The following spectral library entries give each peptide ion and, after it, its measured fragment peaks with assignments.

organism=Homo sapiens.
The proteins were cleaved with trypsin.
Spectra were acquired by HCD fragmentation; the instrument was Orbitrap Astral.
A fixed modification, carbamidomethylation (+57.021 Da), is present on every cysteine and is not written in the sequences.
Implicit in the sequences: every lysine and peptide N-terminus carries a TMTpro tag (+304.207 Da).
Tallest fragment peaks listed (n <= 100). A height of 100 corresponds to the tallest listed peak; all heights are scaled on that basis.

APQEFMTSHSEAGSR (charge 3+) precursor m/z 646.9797
1439.645 12.0
1282.561 9.5
1209.548 8.1 y11+
1142.511 9.2
1138.602 20.6
1132.622 12.7
1062.462 44.1 y10+
1014.467 8.0
1008.514 11.4 b6+
960.972 8.8
931.418 42.9 y9+
913.423 8.6 y9-H2O+
908.889 9.1
891.903 7.9
889.436 10.8
888.361 9.2
877.478 22.9 b5+
840.903 9.9
833.401 13.5
830.369 53.2 y8+
827.916 9.0
812.429 8.2
809.863 7.9
808.885 7.6
806.959 13.7
797.891 10.6
793.407 8.5
782.343 16.5 y14++
774.835 7.8
773.337 9.3 y14-H2O++
767.385 10.3
756.394 8.0
755.815 7.8
743.340 25.9 y7+
731.435 7.7
730.406 67.6 b4+
729.405 17.1
714.315 30.4
702.408 12.4 a4+
694.280 8.6
691.406 8.6
668.669 7.7
641.665 8.9
632.037 11.6
619.995 24.4
618.245 7.7
611.323 12.3
607.297 8.3
606.283 41.8 y6+
605.324 13.8
601.363 53.0 b3+
575.299 7.8
573.707 10.9
570.332 10.8
564.403 12.5
556.306 10.0
555.280 9.8
548.295 8.2
527.779 7.7
519.261 11.8 y5+
512.784 8.3
498.790 9.8
491.767 14.6
463.272 9.2
451.319 25.8
442.272 11.5
439.688 7.6
422.174 8.4
415.688 17.2 y8++
390.211 20.7 y4+
386.709 8.0
384.756 11.6
376.250 100.0 b1+
375.250 15.2
367.725 8.1
365.705 19.4
356.179 11.5
355.162 13.8 int(PQE)
348.255 9.1 a1+
342.210 22.8
328.214 29.1
328.139 11.2
326.669 13.1
323.228 8.2
319.704 9.0
301.186 11.4
287.186 24.4
285.668 55.7
245.667 9.0
237.158 8.9
233.186 9.9
231.111 8.0
225.100 10.4 int(SH)
212.102 8.0
175.119 23.3 y1+
158.093 8.9 y1-NH3+
145.061 9.8 int(GS)
120.081 74.6 immonium F
115.086 12.7
110.071 41.0 immonium H
How sure: high

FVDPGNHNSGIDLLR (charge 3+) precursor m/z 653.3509
1344.720 4.5
1292.682 10.6 y12+
1275.652 3.9 y12-NH3+
1251.159 4.6
1247.732 5.3
1241.708 9.5
1195.609 3.8 y11+
1173.610 5.3
1151.594 9.7
1036.495 4.8
1024.558 10.0 y9+
1021.035 6.9
984.543 4.1
983.862 3.9
983.199 6.1
981.861 4.0
980.198 4.1
978.525 3.8
934.490 18.4 b6+
892.391 6.3
888.523 7.6
887.494 46.4 y8+
875.202 6.9
870.462 9.9 y8-NH3+
820.455 4.8 b5+
805.390 3.8
803.393 3.9
794.417 4.7
792.393 5.8
776.432 6.9
773.451 37.1 y7+
762.679 4.6
760.336 5.6
756.418 5.2 y7-NH3+
755.440 4.3 y7-H2O+
749.423 5.5
729.392 5.9
710.424 7.1
701.919 59.9
686.419 24.2 y6+
666.380 100.0 b3+
665.371 11.2
647.671 4.4 precursor-NH3+++
646.835 31.6 y12++
644.765 5.5
638.326 24.5 y12-NH3++
638.022 3.9
637.827 10.4 y12-H2O++
634.594 5.9
629.809 5.5
598.312 6.4 y11++
589.803 8.3 y11-NH3++
581.699 3.7
576.313 4.3
569.799 5.1 y10++
559.636 4.7
558.320 11.0
551.351 14.0 b2+
549.972 6.1
543.767 7.8
539.304 4.2
531.381 7.4
523.359 3.8 a2+
520.226 4.0 int(PGNHN)
516.314 7.5 y4+
512.778 13.2 y9++
504.266 8.2 y9-NH3++
503.197 9.0
487.215 4.7
452.281 27.0 b1+
451.287 8.5
450.178 10.4
446.704 3.8
424.290 6.8 a1+
418.299 9.6
406.185 6.7 int(PGNH)
401.288 35.0 y3+
389.155 3.9
378.189 12.7
366.152 3.9 int(NHN)
361.161 7.0
338.157 4.2
337.131 3.7
335.148 15.6
305.212 6.2 tag ion
291.120 4.9
288.204 5.9 y2+
271.176 8.9 y2-NH3+
269.123 17.9 int(PGN)
252.108 7.8 int(NH)
235.083 7.2
233.179 4.4
232.178 4.2
207.089 5.3
175.118 49.6 y1+
158.092 6.1 y1-NH3+
155.083 6.9 int(PG)
120.081 7.1 immonium F
112.087 6.7 immonium R-NH3
110.071 55.2 immonium H
How sure: high